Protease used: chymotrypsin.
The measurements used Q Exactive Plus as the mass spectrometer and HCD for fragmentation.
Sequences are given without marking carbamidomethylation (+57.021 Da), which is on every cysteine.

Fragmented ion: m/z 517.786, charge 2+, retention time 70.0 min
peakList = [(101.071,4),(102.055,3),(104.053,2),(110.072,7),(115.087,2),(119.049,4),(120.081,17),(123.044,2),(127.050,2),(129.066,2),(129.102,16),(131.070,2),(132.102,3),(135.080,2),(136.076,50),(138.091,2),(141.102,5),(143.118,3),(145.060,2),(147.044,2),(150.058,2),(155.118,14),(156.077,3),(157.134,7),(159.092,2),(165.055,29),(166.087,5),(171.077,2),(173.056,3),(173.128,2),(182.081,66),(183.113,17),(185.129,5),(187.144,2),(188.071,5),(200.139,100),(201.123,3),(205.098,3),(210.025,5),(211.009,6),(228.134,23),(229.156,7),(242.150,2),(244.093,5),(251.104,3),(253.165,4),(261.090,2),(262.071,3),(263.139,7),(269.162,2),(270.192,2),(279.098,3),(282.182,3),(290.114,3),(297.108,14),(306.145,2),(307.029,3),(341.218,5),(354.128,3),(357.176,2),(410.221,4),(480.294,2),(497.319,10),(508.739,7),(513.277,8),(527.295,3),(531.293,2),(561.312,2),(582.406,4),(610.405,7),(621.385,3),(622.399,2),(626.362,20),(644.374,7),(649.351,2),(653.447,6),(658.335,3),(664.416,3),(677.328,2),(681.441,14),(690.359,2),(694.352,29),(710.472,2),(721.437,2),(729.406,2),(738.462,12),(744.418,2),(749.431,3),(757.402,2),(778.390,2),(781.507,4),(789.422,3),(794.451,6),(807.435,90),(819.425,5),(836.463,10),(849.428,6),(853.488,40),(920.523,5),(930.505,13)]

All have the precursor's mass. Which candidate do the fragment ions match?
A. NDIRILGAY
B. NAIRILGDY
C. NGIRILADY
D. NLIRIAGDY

D = NLIRIAGDY.

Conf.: confident, 99%
Fragment assignments: 101.071: internal AG-CO, 129.066: internal AG, 136.076: Y immonium, 145.060: internal GD-CO, 157.134: internal IA-CO, 173.056: internal GD, 182.081: y1, 185.129: internal IA, 200.139: a2, 228.134: b2, 242.150: internal IAG, 244.093: internal AGD, 270.192: internal IR, 279.098: y2-H2O, 297.108: y2, 341.218: b3, 354.128: y3, 357.176: internal IAGD, 480.294: b4-NH3, 497.319: b4, 582.406: a5, 610.405: b5, 653.447: a6, 664.416: b6-NH3, 677.328: y6-NH3, 681.441: b6, 694.352: y6, 710.472: a7, 721.437: b7-NH3, 738.462: b7, 789.422: y7-H2O, 807.435: y7, 836.463: b8-NH3, 853.488: b8, 920.523: y8